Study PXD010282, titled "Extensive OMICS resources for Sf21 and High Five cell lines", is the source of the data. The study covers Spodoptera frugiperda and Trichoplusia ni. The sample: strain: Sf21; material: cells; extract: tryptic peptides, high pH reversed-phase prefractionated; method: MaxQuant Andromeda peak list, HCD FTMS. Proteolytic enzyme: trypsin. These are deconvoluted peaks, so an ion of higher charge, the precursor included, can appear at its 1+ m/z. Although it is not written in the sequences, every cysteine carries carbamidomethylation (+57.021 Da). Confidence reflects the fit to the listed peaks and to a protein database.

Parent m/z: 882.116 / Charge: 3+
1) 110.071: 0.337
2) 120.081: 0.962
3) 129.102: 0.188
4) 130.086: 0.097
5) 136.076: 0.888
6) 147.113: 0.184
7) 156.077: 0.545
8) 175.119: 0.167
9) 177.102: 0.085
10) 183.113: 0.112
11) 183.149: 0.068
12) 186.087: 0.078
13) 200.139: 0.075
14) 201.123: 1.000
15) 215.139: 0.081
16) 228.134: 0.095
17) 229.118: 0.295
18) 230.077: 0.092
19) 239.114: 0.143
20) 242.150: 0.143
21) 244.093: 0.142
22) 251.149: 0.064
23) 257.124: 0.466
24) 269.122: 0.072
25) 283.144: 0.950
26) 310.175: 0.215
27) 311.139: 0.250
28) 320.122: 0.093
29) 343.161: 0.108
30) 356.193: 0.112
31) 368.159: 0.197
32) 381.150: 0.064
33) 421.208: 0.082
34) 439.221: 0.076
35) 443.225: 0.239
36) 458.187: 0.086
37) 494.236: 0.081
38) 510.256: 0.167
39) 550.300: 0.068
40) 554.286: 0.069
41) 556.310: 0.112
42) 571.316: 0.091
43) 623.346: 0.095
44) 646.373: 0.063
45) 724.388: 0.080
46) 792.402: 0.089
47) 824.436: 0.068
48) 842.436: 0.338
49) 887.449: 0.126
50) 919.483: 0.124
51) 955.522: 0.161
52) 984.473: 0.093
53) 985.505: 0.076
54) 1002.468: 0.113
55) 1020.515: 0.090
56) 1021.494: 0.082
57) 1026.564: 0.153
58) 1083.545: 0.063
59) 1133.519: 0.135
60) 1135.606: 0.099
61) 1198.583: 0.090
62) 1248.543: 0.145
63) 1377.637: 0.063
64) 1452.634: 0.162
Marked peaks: 156.077 y1 +H, 257.124 y2 +T, 356.193 y3 +V, 443.225 y4 +S, 556.310 y5 +L, 842.436 y8 +GTQ, 955.522 y9 +L, 1026.564 y10 +A, 229.118 b2 +DL, 343.161 b3 +N, 458.187 b4 +D, 1377.637 b12, 239.114 y2-H2O, 201.123 a2, 242.150 internal-ALG, 381.150 internal-HDQ, 494.236 internal-LHDQ, 110.071 immonium H
Hits:
  DLNDQNALLHDQIQALGTQLSVTH - high
Mods: none
Elemental formula: C112H182N34O40
Bond coverage: 12 of 23
Precursor neutral mass: 2643.326 Da
Order not shown by the fragments: D1-L2, Q5-Q12, I13-Q14, G17-Q19